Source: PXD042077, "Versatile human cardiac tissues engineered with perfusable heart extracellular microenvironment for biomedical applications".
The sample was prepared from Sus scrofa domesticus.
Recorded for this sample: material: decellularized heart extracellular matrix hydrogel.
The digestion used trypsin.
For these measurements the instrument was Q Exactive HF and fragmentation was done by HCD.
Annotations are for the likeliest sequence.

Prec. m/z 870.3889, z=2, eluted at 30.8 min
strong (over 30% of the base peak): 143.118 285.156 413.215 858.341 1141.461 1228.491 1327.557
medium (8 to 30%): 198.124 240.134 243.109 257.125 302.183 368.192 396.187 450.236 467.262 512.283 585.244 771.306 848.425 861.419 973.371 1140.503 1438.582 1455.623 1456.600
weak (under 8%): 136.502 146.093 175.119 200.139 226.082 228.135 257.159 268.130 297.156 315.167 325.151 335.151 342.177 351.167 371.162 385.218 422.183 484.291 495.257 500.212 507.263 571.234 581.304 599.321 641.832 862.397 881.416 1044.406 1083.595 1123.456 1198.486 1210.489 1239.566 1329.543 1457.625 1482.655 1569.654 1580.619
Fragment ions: 175.119 y1, 335.151 y2, 422.183 y3, 585.244 y4, 771.306 y6, 858.341 y7, 973.371 y8, 1044.406 y9, 1141.461 y10, 571.234 y10(2+), 1228.491 y11, 1327.557 y12, 1455.623 y13, 1569.654 y14, 285.156 b2, 413.215 b3, 512.283 b4, 599.321 b5, 1123.456 y10-H2O, 1210.489 y11-H2O, 1438.582 y13-NH3, 268.130 b2-NH3, 396.187 b3-NH3, 495.257 b4-NH3, 581.304 b5-H2O, 143.118 a1, 257.159 a2, 385.218 a3, 484.291 a4, 200.139 int. QV-CO, 228.135 int. QV, 243.109 int. NQ, 297.156 int. QVS-H2O, 315.167 int. QVS, 342.177 int. NQV
Candidate sequences:
1. (cam)-LNQVSPADSGEYSC(cam)R	70%
2. something unlisted	30%
Observed mass: 1738.763 Da